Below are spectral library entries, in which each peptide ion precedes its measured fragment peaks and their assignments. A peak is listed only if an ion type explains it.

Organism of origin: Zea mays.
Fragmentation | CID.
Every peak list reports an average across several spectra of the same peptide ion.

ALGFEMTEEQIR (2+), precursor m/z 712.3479
242.1457 : 138 = b3
334.1327 : 156 = int GFE
361.2169 : 213 = a4
389.2118 : 96 = b4
416.2557 : 124 = y3
490.2578 : 112 = a5
500.2393 : 69 = b5-H2O
518.2501 : 216 = b5
545.2967 : 259 = y4
591.7678 : 106 = y9^2+
611.2727 : 97 = y10-H2O^2+
620.2774 : 80 = y10^2+
621.2940 : 74 = a6
649.2905 : 108 = b6
674.3369 : 489 = y5
676.8202 : 112 = y11^2+
703.3327 : 132 = precursor-H2O^2+
703.8345 : 140 = precursor-H2O^2+ isotope
757.3741 : 66 = y6-H2O
775.3832 : 999 = y6
888.4108 : 63 = y7-H2O
906.4227 : 998 = y7
1017.4549 : 110 = y8-H2O
1035.4635 : 846 = y8
1182.5325 : 167 = y9
1239.5522 : 472 = y10
Assignment confidence: 99%

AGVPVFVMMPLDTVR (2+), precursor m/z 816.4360
344.1895 : 172 = int PVF
396.2507 : 51 = a5
424.2467 : 105 = b5
472.2481 : 56 = y4-H2O
490.2584 : 55 = y4
543.3202 : 73 = a6
571.3154 : 236 = b6
574.2967 : 145 = int PVFVM
642.3895 : 99 = a7
670.3836 : 178 = b7
700.3877 : 649 = y6
702.8627 : 999 = y12^2+
752.4004 : 40 = y13^2+
752.8930 : 68 = y13^2+ isotope
773.4306 : 51 = a8
801.4209 : 110 = b8
831.4267 : 434 = y7
932.4629 : 51 = b9
933.4581 : 56 = b9 isotope
934.4738 : 35 = b9 2nd isotope
962.4663 : 570 = y8
1061.5323 : 318 = y9
1208.6025 : 243 = y10
1404.7188 : 63 = y12
Assignment confidence: 99%